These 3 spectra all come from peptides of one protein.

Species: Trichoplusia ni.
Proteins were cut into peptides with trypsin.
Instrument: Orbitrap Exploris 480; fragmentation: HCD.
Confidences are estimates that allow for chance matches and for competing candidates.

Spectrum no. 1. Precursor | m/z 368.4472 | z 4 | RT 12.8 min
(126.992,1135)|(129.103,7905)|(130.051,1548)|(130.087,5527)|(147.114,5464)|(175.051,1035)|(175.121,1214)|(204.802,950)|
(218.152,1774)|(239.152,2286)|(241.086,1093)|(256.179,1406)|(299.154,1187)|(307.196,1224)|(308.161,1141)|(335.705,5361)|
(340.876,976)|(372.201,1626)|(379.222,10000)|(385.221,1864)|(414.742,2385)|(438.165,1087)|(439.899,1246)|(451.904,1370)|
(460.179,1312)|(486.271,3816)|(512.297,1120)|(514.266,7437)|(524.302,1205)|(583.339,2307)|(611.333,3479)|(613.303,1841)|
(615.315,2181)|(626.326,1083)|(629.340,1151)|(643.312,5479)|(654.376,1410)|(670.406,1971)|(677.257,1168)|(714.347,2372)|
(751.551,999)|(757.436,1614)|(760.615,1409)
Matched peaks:
147.114 y1
218.152 y2
307.196 y6²⁺
670.406 y7
335.705 y7²⁺
757.436 y8
379.222 y8²⁺
414.742 y9²⁺
256.179 b2
385.221 b3
514.266 b4
643.312 b5
714.347 b6
129.103 y1-H2O
130.087 y1-NH3
239.152 b2-NH3
486.271 a4
615.315 a5
372.201 internal-SGAR
Sequence: VREEEASGARPAAK (prob. 99%)

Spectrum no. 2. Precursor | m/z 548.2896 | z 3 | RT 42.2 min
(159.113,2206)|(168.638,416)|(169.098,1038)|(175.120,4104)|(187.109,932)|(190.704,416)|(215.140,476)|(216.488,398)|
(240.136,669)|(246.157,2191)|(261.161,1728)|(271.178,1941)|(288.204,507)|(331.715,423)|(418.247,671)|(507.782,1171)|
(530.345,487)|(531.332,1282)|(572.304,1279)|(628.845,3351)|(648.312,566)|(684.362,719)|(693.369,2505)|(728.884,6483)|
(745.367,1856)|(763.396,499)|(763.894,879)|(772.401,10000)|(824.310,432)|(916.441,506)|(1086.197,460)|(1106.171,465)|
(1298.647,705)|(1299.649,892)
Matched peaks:
175.120 y1
246.157 y2
648.312 y5
745.367 y6
507.782 y8²⁺
572.304 y9²⁺
628.845 y10²⁺
693.369 y11²⁺
728.884 y12²⁺
772.401 y13²⁺
187.109 b2
684.362 y11-H2O²⁺
763.396 y13-H2O²⁺
763.894 y13-NH3²⁺
169.098 b2-H2O
240.136 b3-H2O
159.113 a2
Sequence: VSAELERLPSWEAR (prob. 99%)

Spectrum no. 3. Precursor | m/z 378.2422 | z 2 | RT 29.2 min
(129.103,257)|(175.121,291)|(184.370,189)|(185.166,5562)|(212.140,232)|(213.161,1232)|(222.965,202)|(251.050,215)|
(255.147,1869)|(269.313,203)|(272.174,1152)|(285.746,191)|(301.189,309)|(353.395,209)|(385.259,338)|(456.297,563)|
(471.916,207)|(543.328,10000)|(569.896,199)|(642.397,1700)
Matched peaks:
175.121 y1
272.174 y2
385.259 y3
456.297 y4
543.328 y5
642.397 y6
213.161 b2
255.147 y2-NH3
185.166 a2
Sequence: LVSAIPR (prob. 99%)

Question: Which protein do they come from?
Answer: Fatty acid synthase (LOC113498344, A0A7E5W0P0).